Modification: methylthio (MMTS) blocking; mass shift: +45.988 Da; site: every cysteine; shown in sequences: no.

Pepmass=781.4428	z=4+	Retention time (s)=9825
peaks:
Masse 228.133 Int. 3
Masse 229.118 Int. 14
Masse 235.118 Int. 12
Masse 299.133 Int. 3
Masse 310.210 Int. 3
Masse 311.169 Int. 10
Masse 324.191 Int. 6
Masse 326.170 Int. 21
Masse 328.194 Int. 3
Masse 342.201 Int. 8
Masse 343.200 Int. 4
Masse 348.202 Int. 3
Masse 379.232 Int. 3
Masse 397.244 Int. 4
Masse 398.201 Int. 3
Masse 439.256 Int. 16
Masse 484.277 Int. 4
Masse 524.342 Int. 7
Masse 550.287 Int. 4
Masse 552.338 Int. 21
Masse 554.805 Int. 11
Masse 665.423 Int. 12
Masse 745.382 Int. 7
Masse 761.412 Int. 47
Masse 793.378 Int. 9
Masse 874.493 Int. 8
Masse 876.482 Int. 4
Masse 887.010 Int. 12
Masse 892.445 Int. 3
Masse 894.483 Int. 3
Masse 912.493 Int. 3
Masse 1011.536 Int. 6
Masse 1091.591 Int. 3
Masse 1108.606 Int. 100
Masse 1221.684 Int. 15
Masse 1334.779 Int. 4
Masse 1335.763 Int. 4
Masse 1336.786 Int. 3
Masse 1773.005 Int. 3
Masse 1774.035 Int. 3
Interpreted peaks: y7 at 761.412 | y8 +L at 874.493 | y9 +H at 1011.536 | y10 +P at 1108.606 | y10++ at 554.805 | y11 +I at 1221.684 | y12 +L at 1334.779 | y16 at 1773.005 | y16++ at 887.010 | b2 +EV at 229.118 | b3 +L at 342.201 | b9 at 912.493 | y10-NH3 at 1091.591 | b3-H2O at 324.191 | b9-H2O at 894.483 | internal-VQ at 228.133 | internal-PH at 235.118 | internal-SPN at 299.133 | internal-PVL at 310.210 | internal-PNV at 311.169 | internal-PLD at 326.170 | internal-IPH at 348.202 | internal-SPVL at 397.244 | internal-SPNV at 398.201 | internal-PLDIL at 552.338 | internal-PLDILI at 665.423
Best candidate: EVLSSPVLSPNVQPLDILIPHLPSTSLTR (0.90)
Modifications: none; Chemical formula: C141H236N36O43; Error: +1.1 ppm; Backbone bonds with an ion: 10 of 28; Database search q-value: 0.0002; Protein's organism: Saccharomyces cerevisiae; Neutral mass: 3121.742 Da; Order not fixed by the main ion series: E1-V2, S4-S9, P10-Q13, P14-I17, P23-R29

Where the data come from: The material is from Saccharomyces cerevisiae. Sample conditions: material: whole cell lysate, affinity pulldown eluate; medium: YPD; time: mid-exponential phase. Protease used: trypsin. Instrument | Q Exactive.